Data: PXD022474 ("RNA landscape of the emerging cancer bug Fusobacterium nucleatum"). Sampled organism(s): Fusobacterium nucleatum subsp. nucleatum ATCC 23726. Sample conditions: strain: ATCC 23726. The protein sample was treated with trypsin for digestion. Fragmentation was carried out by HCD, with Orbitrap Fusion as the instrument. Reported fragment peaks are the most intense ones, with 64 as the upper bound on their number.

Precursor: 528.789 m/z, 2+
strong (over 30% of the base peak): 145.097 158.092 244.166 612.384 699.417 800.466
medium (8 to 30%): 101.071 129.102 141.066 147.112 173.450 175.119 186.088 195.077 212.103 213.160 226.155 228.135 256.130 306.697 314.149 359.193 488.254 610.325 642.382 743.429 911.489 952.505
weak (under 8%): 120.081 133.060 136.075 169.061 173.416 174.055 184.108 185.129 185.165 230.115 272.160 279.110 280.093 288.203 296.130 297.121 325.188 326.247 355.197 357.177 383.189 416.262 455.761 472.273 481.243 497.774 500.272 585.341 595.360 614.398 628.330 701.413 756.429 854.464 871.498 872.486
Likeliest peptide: NAQTGLLDPK (99%)
PTMs: none
Chemical formula: C45H77N13O16
Cleavages seen: 7 of 9
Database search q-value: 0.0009
Protein: Uncharacterized protein (HMPREF0397_1545, D5REB0)
Residues: 48-57
Taxon: Fusobacterium nucleatum
Measured neutral mass: 1055.563 Da
Ions assigned: imm(Q) at 101.071, y1-H2O+ at 129.102, y1+ at 147.112, a2+ at 158.092, b2-NH3+ at 169.061, b2+ at 186.088, y2-H2O+ at 226.155, y2+ at 244.166, int. TGL at 272.160, b3-NH3+ at 297.121, b3+ at 314.149, y3+ at 359.193, y4+ at 472.273, y6+ at 642.382, y7+ at 743.429, y8-NH3+ at 854.464, y8+ at 871.498